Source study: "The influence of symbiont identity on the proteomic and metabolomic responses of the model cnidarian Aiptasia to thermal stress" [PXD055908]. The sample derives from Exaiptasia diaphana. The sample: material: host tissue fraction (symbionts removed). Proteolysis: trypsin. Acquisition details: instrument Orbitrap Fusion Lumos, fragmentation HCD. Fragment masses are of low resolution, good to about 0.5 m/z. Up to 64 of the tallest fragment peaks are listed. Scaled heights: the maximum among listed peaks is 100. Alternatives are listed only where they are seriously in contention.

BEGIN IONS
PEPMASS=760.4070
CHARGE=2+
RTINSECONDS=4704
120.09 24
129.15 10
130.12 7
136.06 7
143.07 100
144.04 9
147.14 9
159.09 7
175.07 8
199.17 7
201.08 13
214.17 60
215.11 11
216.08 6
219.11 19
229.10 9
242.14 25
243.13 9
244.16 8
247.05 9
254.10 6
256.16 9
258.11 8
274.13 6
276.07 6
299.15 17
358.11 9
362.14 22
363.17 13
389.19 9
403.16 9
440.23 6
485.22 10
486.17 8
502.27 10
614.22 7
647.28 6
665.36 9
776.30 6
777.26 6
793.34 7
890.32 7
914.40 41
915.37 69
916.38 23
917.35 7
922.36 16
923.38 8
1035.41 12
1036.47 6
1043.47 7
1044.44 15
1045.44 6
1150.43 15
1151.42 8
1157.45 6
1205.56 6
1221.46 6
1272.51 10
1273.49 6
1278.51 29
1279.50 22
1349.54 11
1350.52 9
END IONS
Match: (cam)-LAGADIEQYLLEK
Confidence: 80%
Alternatives: other 20%
Measured neutral mass: 1518.799 Da
Fragment ions: 147.14 = y1, 276.07 = y2, 389.19 = y3, 502.27 = y4, 665.36 = y5, 793.34 = y6, 922.36 = y7, 1035.41 = y8, 1150.43 = y9, 1221.46 = y10, 1278.51 = y11, 1349.54 = y12, 242.14 = b2, 299.15 = b3, 485.22 = b5, 129.15 = y1-H2O, 258.11 = y2-H2O, 647.28 = y5-H2O, 776.30 = y6-NH3, 143.07 = a1, 214.17 = a2, 136.06 = imm(Y), 923.38 = y7 isotope, 1036.47 = y8 isotope, 1151.42 = y9 isotope, 1279.50 = y11 isotope, 1350.52 = y12 isotope